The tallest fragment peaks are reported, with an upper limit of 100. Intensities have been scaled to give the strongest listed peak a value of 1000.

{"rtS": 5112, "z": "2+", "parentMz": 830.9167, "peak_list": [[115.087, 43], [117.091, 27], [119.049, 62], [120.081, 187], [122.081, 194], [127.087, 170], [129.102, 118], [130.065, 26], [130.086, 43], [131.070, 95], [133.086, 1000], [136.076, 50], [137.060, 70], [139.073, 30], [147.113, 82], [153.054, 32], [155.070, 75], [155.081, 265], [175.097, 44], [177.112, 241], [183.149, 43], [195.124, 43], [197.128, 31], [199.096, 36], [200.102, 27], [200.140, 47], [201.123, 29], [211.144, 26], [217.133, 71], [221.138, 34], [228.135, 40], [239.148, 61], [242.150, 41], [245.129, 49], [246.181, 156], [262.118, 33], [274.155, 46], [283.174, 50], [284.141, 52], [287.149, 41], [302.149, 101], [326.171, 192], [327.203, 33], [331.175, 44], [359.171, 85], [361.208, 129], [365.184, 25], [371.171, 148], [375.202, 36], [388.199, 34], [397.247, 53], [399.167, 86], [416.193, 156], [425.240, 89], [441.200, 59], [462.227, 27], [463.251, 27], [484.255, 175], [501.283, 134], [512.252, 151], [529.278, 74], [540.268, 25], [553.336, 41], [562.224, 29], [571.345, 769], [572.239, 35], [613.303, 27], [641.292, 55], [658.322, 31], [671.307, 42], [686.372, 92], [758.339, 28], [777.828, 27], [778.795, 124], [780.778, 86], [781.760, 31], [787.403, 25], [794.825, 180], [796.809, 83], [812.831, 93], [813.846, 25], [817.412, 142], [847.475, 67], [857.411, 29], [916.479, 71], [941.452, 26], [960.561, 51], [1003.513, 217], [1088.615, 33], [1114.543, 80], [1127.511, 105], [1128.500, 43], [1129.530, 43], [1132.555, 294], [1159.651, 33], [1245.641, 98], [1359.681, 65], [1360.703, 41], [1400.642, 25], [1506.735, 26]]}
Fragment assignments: immonium F 120.081, a2 127.087, y1-H2O 129.102, y1-NH3 130.086, y1 147.113, b2 155.081, internal-PI-CO 183.149, internal-NI-CO 200.140, internal-PI 211.144, internal-PF-CO 217.133, internal-NI 228.135, internal-PF 245.129, y2 246.181, internal-FN 262.118, a3 274.155, b3-H2O 284.141, b3 302.149, internal-DPI 326.171, internal-PFN 359.171, y3 361.208, internal-FNI 375.202, a4 388.199, b4-NH3 399.167, b4 416.193, internal-PIDV 425.240, internal-DPID 441.200, a5 501.283, b5-NH3 512.252, b5 529.278, y5-H2O 553.336, y5 571.345, b6-NH3 641.292, b6 658.322, y6 686.372, y7 817.412, y8 916.479, y9 1003.513, y10-H2O 1114.543, y10 1132.555, y11 1245.641, y12 1359.681
Shortlist:
- GPFNIESVMDPIDVK [0.99]
Modified residues: none; Molecular formula: C74H117N17O24S; Theoretical neutral mass: 1659.8178 Da; Precursor mass error: +0.6 ppm; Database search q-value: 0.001; Stretches of unproven order: G1-P2, P11-I12

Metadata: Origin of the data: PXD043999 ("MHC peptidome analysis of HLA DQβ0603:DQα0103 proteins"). The sample derives from Homo sapiens. Protease digestion: not performed. The instrument in this experiment was Q Exactive; ions were fragmented by HCD.